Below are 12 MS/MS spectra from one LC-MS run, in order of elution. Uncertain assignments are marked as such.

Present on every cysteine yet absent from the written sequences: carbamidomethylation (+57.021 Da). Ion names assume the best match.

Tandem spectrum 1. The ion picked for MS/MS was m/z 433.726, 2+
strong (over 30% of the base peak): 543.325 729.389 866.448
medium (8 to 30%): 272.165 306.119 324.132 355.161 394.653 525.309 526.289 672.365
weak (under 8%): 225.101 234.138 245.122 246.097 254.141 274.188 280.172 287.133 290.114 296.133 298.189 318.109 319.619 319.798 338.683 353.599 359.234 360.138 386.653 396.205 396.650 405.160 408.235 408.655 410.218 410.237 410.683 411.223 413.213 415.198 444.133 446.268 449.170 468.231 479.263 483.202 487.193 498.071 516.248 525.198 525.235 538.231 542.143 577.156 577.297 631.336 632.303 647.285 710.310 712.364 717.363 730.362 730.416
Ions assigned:
ion	m/z
y4	446.268
y5 +P	543.325
y5++	272.165
y6 +E	672.365
y7 +G	729.389
b3 +HGE	324.132
y2-NH3	245.122
y5-H2O	525.309
y7-NH3	712.364
b3-H2O	306.119
a3	296.133
precursor	866.448
int(GEPA)	355.161
int(EPAL)	411.223
Putative peptide: HGEPALSR - secure

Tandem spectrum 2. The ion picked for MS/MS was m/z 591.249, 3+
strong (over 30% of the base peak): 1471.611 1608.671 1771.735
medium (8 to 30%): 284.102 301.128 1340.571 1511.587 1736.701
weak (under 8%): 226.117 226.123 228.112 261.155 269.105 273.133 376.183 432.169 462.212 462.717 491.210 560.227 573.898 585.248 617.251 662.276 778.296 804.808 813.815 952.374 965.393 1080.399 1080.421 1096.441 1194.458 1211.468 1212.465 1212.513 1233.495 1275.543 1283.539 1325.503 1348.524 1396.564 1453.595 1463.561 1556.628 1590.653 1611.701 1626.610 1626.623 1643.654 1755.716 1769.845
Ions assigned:
ion	m/z
y2 +NK	261.155
y3 +D	376.183
y4 +D	491.210
y7++ +REF	462.212
y10 +SSD	1212.513
y11 +A	1283.539
y12 +G	1340.571
y13 +M	1471.611
y14 +H	1608.671
b2 +YH	301.128
b3 +M	432.169
b5 +GA	560.227
b12	1396.564
b13 +D	1511.587
y12-NH3++	662.276
y13-H2O	1453.595
y14-H2O	1590.653
b14-NH3++	804.808
a2	273.133
precursor-H2O+++	585.248
precursor	1771.735
int(HM)	269.105
y7++ 13C	462.717
Putative peptide: YHMGASSDREFDDNK - secure

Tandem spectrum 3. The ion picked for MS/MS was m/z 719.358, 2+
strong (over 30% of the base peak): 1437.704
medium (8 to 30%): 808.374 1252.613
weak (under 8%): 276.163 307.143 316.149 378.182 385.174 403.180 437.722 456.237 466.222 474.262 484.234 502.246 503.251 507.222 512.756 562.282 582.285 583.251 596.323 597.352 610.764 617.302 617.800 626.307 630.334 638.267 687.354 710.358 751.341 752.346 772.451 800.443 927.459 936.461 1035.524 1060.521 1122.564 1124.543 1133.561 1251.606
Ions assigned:
ion	m/z
y2 +CK	307.143
y3 +A	378.182
y4 +E	507.222
y5 +M	638.267
y6 +L	751.341
y7 +G	808.374
y8 +K	936.461
y9 +V	1035.524
y10 +S	1122.564
y11 +E	1251.606
y11++	626.307
b3 +SVE	316.149
b4 +S	403.180
b5 +V	502.246
b6 +K	630.334
b7 +G	687.354
b8 +L	800.443
b10 +ME	1060.521
y11-H2O++	617.302
y11-NH3++	617.800
b4-H2O	385.174
b5-H2O	484.234
a8	772.451
precursor-H2O++	710.358
precursor	1437.704
Putative peptide: SVESVKGLMEACK - secure

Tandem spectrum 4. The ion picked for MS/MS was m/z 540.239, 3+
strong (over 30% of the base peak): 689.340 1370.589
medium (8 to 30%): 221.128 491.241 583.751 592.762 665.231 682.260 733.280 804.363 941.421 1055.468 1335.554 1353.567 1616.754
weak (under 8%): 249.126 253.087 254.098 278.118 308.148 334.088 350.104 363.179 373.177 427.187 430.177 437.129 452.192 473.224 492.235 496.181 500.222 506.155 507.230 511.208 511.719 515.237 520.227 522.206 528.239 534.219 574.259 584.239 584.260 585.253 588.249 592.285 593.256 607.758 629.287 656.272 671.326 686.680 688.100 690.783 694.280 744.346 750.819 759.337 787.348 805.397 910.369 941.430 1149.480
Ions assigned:
ion	m/z
y3 +GMR	363.179
y4 +Q	491.241
y5 +T	592.285
y6 +P	689.340
y7 +D	804.363
y8 +H	941.430
y9 +N	1055.468
y9++	528.239
y10++ +E	592.762
y11 +W	1370.589
y12++ +F	759.337
b2 +TF	249.126
y6-H2O	671.326
y7-NH3	787.348
y10-H2O++	583.751
y10-NH3++	584.239
y11-NH3	1353.567
y12-NH3++	750.819
a2	221.128
int(ENHD)	496.181
Putative peptide: TFWENHDPTQGMR - secure

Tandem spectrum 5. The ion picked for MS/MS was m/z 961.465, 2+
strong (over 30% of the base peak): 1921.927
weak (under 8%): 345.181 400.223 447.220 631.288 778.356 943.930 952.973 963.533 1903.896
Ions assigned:
ion	m/z
y11++	631.288
b4	447.220
precursor	1921.927
Putative peptide: FLGELTAADVQESRDDR - uncertain

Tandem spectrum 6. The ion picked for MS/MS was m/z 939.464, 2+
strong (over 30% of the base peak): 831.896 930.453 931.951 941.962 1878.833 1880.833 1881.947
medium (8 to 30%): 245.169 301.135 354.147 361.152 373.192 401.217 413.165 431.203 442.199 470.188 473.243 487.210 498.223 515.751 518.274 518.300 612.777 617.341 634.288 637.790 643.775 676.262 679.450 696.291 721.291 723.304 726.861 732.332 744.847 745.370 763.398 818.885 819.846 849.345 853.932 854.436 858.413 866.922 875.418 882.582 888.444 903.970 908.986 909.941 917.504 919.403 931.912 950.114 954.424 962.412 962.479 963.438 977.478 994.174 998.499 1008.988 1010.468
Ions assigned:
ion	m/z
y4	518.274
y5 +V	617.341
y14++	853.932
b7	721.291
b8 +Q	849.345
precursor-H2O++	930.453
y14++ 13C	854.436
Putative peptide: NGPDEAHQLLWVYHAK - probable

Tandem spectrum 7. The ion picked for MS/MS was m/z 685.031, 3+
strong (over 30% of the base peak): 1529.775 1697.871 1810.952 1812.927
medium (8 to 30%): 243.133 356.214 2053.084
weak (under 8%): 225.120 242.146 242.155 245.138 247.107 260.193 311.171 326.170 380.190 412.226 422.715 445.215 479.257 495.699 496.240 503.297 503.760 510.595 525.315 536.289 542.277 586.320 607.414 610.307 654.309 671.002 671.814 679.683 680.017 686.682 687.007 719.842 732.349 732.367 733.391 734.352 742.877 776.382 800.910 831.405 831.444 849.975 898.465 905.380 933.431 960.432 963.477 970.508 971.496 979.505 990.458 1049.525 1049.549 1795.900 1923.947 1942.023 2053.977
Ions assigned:
ion	m/z
y2 +LK	260.193
y6	586.320
y7 +F	733.391
y9 +PC	990.458
y11++ +TK	610.307
y14 +PNV	1529.775
y15++ +A	800.910
y16 +P	1697.871
y17 +L	1810.952
y18++ +E	970.508
b2 +IE	243.133
b3 +L	356.214
b2-H2O	225.120
b16-NH3++	831.405
precursor	2053.084
int(PNV)	311.171
int(PDL)	326.170
int(PAPN)	380.190
int(PAPNV)	479.257
Putative peptide: IELPAPNVTKPCFGGPDLK - secure

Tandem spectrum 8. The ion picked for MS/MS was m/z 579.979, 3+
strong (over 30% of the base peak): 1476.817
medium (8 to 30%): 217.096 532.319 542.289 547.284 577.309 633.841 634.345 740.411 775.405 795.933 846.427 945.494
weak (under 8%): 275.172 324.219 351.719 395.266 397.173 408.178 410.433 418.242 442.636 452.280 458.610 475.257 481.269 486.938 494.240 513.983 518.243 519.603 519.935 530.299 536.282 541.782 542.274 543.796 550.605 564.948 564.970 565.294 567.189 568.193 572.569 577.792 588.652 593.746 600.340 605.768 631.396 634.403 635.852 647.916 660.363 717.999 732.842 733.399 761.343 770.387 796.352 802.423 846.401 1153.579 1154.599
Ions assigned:
ion	m/z
y4	418.242
y5 +E	547.284
y6 +L	660.363
y7 +D	775.405
y8 +A	846.427
y9 +V	945.494
y10++ +H	541.782
y11 +A	1153.579
y11++	577.309
y12++ +I	633.841
y14 +PL	1476.817
y15++ +N	795.933
int(PLIA)	395.266
int(PLIAH)	532.319
int(PLIAHV)	631.396
Putative peptide: FNPLIAHVADLETAAR - secure

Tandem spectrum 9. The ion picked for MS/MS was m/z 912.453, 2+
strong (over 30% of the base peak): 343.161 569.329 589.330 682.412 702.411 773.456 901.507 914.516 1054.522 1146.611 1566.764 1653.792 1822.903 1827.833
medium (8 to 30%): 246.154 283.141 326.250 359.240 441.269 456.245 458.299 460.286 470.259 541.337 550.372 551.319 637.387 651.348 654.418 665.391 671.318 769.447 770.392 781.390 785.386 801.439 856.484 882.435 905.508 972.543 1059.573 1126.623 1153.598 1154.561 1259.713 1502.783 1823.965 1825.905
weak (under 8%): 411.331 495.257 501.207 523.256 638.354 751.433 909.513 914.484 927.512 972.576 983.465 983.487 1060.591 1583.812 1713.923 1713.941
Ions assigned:
ion	m/z
y6	781.390
y7 +T	882.435
y8 +T	983.487
y9 +A	1054.522
y10 +V	1153.598
y14	1566.764
y15 +S	1653.792
b7	671.318
b8 +V	770.392
b6-NH3	523.256
Putative peptide: AVSPANMVATTYGDWLK - probable
Likely also present: LLAEAALGETGPVDLLSR/2 at m/z 913.01, with b6 569.329, b7 682.412, y6 702.411, y8 856.484

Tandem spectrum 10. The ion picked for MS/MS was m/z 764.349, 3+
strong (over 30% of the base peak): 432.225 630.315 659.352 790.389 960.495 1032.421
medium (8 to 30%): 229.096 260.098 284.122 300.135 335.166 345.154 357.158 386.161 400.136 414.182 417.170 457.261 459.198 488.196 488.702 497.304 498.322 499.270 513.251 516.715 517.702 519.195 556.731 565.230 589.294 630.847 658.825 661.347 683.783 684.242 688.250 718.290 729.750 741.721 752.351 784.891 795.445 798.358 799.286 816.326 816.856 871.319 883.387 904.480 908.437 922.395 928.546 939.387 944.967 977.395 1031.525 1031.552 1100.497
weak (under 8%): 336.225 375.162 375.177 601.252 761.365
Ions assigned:
ion	m/z
y4	432.225
y7 +GGL	659.352
y8 +M	790.389
y10 +GL	960.495
y11 +A	1031.525
y13++ +PM	630.315
y14++ +G	658.825
b4	459.198
b6 +MQ	718.290
b10	1032.421
int(PMA)	300.135
int(AGPM)	357.158
Putative peptide: QAQMMQDAAGPMAGLMGGLPGMK - probable

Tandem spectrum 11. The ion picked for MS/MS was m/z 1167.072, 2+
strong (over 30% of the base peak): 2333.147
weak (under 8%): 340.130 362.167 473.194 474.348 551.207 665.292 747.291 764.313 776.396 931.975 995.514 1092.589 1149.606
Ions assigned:
ion	m/z
b5	473.194
b8 +GYA	764.313
b8-NH3	747.291
precursor	2333.147
Putative peptide: SDAAQGYAVFGYVVEGMDVVKK - uncertain

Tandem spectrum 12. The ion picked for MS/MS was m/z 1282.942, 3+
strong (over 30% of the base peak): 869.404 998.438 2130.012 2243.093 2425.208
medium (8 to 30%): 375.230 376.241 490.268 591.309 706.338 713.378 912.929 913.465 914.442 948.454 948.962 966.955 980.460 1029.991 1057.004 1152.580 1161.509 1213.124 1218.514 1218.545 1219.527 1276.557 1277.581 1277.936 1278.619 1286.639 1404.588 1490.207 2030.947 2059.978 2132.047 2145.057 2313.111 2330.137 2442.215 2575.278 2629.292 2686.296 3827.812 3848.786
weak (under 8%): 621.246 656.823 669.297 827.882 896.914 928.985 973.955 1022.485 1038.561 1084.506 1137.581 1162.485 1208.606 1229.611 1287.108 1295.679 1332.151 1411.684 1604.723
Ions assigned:
ion	m/z
y3 +TVR	375.230
y4 +D	490.268
y5 +T	591.309
y6 +D	706.338
y7 +Y	869.404
y8 +E	998.438
y9 +Y	1161.509
y10 +G	1218.514
y12 +EG	1404.588
y14 +SL	1604.723
b7	713.378
b18++	912.929
b19++ +A	948.454
b20++ +Y	1029.991
b21 +A	2130.012
b22 +L	2243.093
b23 +S	2330.137
b25++ +LE	1286.639
b26 +G	2629.292
b27 +G	2686.296
b21-NH3++	1057.004
b23-NH3	2313.111
b24-H2O	2425.208
b24-H2O++	1213.124
b19++ 13C	948.962
y10 13C	1219.527
Putative peptide: VVVTAQDGAEHAIAFDEAAYALSLEGGYEYDTDTVR - probable

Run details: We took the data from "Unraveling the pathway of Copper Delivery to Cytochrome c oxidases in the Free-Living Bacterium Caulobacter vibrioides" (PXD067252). The origin of the sample is Caulobacter vibrioides NA1000. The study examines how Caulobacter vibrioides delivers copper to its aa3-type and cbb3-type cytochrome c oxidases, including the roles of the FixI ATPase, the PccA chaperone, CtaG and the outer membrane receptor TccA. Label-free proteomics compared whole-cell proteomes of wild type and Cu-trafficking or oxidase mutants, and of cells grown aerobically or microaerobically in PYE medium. Digestion of the proteins employed trypsin. Note that the instrument was timsTOF Pro.